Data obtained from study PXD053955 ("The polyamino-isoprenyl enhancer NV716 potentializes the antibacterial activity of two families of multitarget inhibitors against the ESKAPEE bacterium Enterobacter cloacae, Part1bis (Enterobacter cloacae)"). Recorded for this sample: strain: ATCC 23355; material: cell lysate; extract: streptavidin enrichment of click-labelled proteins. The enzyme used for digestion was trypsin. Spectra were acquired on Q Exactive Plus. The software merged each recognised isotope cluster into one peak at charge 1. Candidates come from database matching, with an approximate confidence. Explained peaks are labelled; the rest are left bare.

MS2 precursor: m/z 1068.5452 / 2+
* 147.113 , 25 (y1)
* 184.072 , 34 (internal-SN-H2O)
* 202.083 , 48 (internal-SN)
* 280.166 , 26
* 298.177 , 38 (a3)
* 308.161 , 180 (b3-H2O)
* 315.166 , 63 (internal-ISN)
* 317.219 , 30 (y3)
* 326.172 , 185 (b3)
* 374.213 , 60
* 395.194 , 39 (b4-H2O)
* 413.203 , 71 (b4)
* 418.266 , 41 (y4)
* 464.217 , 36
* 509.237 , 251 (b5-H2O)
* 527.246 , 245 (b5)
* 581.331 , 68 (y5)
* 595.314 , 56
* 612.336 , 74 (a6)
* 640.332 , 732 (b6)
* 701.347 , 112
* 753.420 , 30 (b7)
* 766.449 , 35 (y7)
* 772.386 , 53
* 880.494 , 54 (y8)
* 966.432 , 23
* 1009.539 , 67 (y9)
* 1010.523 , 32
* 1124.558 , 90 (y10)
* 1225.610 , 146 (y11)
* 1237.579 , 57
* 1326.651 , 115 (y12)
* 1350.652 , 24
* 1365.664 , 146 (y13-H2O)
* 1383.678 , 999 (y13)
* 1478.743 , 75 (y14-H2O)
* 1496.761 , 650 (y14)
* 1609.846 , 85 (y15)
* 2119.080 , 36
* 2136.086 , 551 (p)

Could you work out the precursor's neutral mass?
Evaluating 2 × (m/z − 1.00728) gives 2135.076 Da.

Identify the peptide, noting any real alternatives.
[Gln->pyro-Glu]-QTISNIIGTTDENGKYTGLK (prob. 0.99)

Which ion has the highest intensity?
The identity of the m/z 1383.678 peak is y13: the last 13 residues (GTTDENGKYTGLK), charge 1+.